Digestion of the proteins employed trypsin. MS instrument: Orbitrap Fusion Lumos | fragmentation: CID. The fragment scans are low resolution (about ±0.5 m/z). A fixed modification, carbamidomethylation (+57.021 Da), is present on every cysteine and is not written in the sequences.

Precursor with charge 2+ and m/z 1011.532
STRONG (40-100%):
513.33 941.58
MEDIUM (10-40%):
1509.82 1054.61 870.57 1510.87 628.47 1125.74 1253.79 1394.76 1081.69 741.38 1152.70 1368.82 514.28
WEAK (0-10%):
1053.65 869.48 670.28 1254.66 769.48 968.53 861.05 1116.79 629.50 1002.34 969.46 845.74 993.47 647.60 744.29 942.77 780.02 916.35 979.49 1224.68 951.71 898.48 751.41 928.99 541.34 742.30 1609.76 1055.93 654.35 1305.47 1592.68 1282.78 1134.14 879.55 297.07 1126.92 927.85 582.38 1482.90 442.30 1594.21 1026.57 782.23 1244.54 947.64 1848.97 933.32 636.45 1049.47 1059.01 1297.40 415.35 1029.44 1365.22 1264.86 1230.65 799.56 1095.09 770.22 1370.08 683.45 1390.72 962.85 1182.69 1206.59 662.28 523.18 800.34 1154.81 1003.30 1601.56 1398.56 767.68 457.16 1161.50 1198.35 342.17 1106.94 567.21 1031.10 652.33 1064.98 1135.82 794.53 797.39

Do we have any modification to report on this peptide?
No, there is none to report.

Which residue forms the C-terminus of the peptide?
Arginine, R.

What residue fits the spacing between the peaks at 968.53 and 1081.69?
A residue mass of 113.08, that of leucine or isoleucine (L/I), matches the observed gap of 113.16.

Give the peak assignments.
513.33 [y4], 628.47 [y5], 870.57 [y7], 941.58 [y8], 1054.61 [y9], 1125.74 [y10], 1253.79 [y11], 1368.82 [y12], 541.34 [b5], 654.35 [b6], 769.48 [b7], 968.53 [b9], 1081.69 [b10], 1152.70 [b11], 1394.76 [b13], 1509.82 [b14], 636.45 [b6-H2O], 751.41 [b7-H2O], 879.55 [b8-H2O], 869.48 [a8], 1053.65 [a10], 741.38 [y6 or a7], 514.28 [y4 M+1], 629.50 [y5 M+1], 942.77 [y8 M+1], 969.46 [b9 M+1], 1126.92 [y10 M+1], 1254.66 [y11 M+1], 1510.87 [b14 M+1]

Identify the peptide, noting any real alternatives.
VPTDQLDQALAELDPQLR, probability 99%

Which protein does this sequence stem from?
Histidinol dehydrogenase (hisD, A0A9X5R477), residues 65 to 82.

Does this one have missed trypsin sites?
Zero missed sites.

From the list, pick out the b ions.
b5, b6, b7, b9, b10, b11, b13 and b14.

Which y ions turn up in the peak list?
y4, y5, y7, y8, y9, y10, y11 and y12.